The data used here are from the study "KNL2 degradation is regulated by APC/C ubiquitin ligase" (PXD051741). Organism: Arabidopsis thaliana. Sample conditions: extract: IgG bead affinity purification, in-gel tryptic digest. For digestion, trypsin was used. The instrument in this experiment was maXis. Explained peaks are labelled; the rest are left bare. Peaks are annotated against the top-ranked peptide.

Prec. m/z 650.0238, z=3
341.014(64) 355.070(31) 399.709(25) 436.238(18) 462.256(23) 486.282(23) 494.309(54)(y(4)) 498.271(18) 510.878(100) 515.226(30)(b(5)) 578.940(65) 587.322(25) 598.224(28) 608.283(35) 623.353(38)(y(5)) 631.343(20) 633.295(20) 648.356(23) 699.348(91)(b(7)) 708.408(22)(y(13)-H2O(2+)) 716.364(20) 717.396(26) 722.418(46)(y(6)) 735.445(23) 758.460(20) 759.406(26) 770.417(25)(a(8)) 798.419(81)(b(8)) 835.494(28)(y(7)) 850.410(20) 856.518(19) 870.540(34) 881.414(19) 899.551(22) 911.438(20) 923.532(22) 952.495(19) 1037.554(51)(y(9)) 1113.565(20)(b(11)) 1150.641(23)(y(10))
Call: C[+57.0215]PSAVLAVLDSLVEPLHK [90%]
Modifications: carbamidomethylation on C1
Monoisotopic mass: 1947.0499 Da
Precursor error: -0.2 ppm
Matched intensity: 39%
Bond coverage: 8 of 17
Neutral mass: 1947.050 Da
Order not fixed by the main ion series: C1-V5, L6-A7, D10-S11, P15-K18